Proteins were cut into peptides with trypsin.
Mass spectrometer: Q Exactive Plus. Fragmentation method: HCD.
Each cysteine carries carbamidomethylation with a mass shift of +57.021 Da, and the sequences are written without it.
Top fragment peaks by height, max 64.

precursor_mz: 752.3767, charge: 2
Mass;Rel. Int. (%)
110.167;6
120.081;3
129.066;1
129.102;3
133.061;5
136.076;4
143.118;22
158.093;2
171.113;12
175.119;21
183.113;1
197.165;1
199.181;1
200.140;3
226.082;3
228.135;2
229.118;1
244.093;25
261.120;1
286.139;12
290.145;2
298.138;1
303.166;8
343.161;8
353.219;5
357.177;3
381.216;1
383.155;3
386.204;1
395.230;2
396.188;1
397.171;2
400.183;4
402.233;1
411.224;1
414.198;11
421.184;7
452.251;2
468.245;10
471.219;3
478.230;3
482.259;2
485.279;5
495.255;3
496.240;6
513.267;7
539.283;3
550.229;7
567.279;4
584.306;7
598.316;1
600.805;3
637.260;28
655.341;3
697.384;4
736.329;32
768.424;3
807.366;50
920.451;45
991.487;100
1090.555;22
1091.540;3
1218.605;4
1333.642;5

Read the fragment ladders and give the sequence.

The neutral mass is 1502.739 Da for the 2+ precursor at m/z 752.3767.

Take water plus a proton (19.018) as the start and read the y series from the C-terminus:
y1 175.119: +156.101 = R
y2 290.145: +115.026 = D
y3 421.184: +131.039 = M
y4 550.229: +129.045 = E
y5 637.260: +87.031 = S
y6 736.329: +99.069 = V
y7 807.366: +71.037 = A
y8 920.451: +113.085 = L/I
y9 991.487: +71.036 = A
y10 1090.555: +99.068 = V
y11 1218.605: +128.050 = Q
y12 1333.642: +115.037 = D
Last y ion to MH+: 170.10 = a gap that fits A + V, or G + L/I (order open)

b series, read from the N-terminus, beginning at a proton (1.007):
b2 171.113: +170.106 = a gap that fits A + V, or G + L/I (order open)
b3 286.139: +115.026 = D
b4 414.198: +128.059 = Q
b5 513.267: +99.069 = V
b6 584.306: +71.039 = A
b7 697.384: +113.078 = L/I
b8 768.424: +71.040 = A

That gives {170.106}DQVALAVSEMDR; these steps do not settle the rest. Read L as L or I.

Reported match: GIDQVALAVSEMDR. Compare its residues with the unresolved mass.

GI accounts for the 170.106 gap (calc. 170.106).
Peptide mass: 1502.740 Da (calculated).

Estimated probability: 0.99
Fragment ions: y9 = 991.49, y7 = 807.37, y8 = 920.45, y6 = 736.33, y5 = 637.26, internal-DQ = 244.09, a2 = 143.12, y10 = 1090.56, y1 = 175.12, b2 = 171.11, b3 = 286.14, b4 = 414.20, internal-DQV = 343.16, y4 = 550.23, b6 = 584.31, b5 = 513.27, y3 = 421.18, y12 = 1333.64, b7 = 697.38, b6-NH3 = 567.28, y11 = 1218.61, internal-IDQ = 357.18, y11-H2O++ = 600.81, internal-QV-CO = 200.14, b8 = 768.42, b5-H2O = 495.26, internal-QV = 228.14, b4-NH3 = 397.17, y1-NH3 = 158.09, y2 = 290.15, b4-H2O = 396.19, internal-ID = 229.12, a4 = 386.20